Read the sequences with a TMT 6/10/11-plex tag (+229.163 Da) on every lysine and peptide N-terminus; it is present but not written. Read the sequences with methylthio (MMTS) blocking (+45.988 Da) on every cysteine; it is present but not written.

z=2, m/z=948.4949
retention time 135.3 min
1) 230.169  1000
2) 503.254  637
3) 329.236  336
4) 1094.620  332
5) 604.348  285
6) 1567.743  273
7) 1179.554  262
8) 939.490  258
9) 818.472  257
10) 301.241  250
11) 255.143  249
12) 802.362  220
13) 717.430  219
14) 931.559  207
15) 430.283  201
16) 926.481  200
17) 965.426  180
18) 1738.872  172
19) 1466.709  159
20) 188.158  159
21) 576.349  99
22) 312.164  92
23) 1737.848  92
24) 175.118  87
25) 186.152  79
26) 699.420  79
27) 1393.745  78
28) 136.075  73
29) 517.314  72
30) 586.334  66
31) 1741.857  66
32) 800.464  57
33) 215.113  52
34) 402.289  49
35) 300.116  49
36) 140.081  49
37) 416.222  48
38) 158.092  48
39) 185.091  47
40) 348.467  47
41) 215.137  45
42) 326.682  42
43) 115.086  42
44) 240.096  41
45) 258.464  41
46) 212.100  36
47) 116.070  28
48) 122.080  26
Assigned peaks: {"immonium Y": 136.08, "y1-NH3": 158.09, "y1": 175.12, "internal PS": 185.09, "internal IT": 215.14, "tag ion": 230.17, "y2-NH3": 255.14, "internal PSD": 300.12, "a1": 301.24, "y3-NH3": 312.16, "b1": 329.24, "a2": 402.29, "y4": 416.22, "b2": 430.28, "y5": 503.25, "b3": 517.31, "a4": 576.35, "b4-H2O": 586.33, "b4": 604.35, "b5-H2O": 699.42, "b5": 717.43, "b6-H2O": 800.46, "y8": 802.36, "b6": 818.47, "b7": 931.56, "p-H2O²⁺": 939.49, "y9": 965.43, "b8": 1094.62, "y11": 1179.55, "y14": 1466.71, "y15": 1567.74}
Candidates, best first:
* VTSSITIYPSDSSGPR (99%)
Elemental formula: C79[13C]4H135N20[15N]O29
Calculated mass: 1894.9839 Da
Explained intensity: 83%
Backbone bonds with an ion: 11 of 15
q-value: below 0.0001
Precursor neutral mass: 1894.975 Da

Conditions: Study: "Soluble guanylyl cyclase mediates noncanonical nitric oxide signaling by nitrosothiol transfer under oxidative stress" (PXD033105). The study's record names Mus musculus and Rattus norvegicus. Protein digestion was performed with trypsin. Measurements were performed with Q Exactive HF as the instrument.